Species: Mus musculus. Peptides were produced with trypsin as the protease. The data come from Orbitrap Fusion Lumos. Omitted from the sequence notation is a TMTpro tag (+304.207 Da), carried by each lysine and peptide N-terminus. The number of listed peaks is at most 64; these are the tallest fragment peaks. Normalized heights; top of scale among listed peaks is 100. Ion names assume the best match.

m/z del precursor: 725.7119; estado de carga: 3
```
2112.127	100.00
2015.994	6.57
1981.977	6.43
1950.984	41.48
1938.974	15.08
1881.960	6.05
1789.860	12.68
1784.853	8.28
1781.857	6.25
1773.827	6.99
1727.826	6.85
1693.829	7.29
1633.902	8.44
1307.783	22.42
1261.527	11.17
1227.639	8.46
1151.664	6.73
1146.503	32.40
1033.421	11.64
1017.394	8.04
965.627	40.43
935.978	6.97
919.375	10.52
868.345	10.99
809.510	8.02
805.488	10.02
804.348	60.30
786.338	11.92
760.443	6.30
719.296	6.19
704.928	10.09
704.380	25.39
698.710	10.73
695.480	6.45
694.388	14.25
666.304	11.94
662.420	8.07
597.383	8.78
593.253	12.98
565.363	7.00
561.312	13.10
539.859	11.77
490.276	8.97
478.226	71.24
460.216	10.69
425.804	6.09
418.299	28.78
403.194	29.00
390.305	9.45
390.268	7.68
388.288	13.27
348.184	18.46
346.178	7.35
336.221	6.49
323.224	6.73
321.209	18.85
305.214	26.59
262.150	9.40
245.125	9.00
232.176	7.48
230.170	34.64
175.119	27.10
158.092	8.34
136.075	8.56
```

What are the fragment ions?
158.092 y1-17; 175.119 y1; 245.125 y2-17; 262.150 y2; 305.214 whole tag; 390.305 a1; 418.299 b1; 425.804 b2(2+); 460.216 y4-18; 478.226 y4; 539.859 b4(2+); 593.253 y5; 704.380 precursor-64(3+); 804.348 y7-64; 868.345 y7; 919.375 y8-64; 965.627 b3; 1033.421 y9-64; 1146.503 y10-64; 1261.527 y11-64; 1307.783 b6; 1633.902 b9-64; 1693.829 y12-64

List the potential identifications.
IKDINDQM(+15.99)DESSR, probability 99%

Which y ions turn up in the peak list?
y1, y2, y4, y5 and y7.

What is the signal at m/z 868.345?
It is y7 at m/z 868.345: the last 7 residues (QMDESSR), charge 1+.